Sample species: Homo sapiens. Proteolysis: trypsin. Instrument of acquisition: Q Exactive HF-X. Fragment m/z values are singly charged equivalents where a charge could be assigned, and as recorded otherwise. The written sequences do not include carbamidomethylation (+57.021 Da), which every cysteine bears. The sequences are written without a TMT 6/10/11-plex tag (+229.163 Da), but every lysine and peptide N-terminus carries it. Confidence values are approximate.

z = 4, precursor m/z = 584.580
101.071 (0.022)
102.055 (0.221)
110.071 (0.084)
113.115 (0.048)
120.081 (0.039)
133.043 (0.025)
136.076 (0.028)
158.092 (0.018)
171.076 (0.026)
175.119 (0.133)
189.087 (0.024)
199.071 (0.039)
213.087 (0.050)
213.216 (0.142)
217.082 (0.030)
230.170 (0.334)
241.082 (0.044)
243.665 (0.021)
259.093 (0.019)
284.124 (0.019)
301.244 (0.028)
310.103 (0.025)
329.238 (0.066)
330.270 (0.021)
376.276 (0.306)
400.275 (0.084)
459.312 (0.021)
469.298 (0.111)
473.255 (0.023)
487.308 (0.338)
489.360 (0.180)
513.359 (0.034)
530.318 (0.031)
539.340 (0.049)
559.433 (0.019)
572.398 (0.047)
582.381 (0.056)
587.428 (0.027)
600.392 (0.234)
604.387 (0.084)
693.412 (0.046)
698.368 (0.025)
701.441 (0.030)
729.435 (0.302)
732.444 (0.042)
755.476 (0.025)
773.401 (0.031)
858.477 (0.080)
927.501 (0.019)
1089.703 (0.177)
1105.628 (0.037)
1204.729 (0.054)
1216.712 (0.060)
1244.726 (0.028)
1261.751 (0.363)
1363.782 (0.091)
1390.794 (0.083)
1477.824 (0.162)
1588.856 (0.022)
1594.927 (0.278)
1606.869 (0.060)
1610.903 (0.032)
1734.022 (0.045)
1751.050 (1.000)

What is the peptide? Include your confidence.
VASLEESEGN(deam)KQDLK (confidence 0.98)

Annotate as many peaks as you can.
376.276 [y1] | 489.360 [y2] | 604.387 [y3] | 732.444 [y4] | 1089.703 [y5] | 1204.729 [y6] | 1261.751 [y7] | 1390.794 [y8] | 1477.824 [y9] | 1606.869 [y10] | 329.238 [b1] | 400.275 [b2] | 487.308 [b3] | 600.392 [b4] | 729.435 [b5] | 858.477 [b6] | 1244.726 [y7-17] | 1588.856 [y10-18] | 469.298 [b3-18] | 582.381 [b4-18] | 927.501 [b7-18] | 301.244 [a1] | 459.312 [a3] | 572.398 [a4] | 701.441 [a5] | 189.087 [internal ES-28] | 199.071 [internal ES-18] | 217.082 [internal ES] | 241.082 [internal EE-18] | 259.093 [internal EE] | 101.071 [imm(Q)] | 102.055 [imm(E)] | 230.170 [intact tag]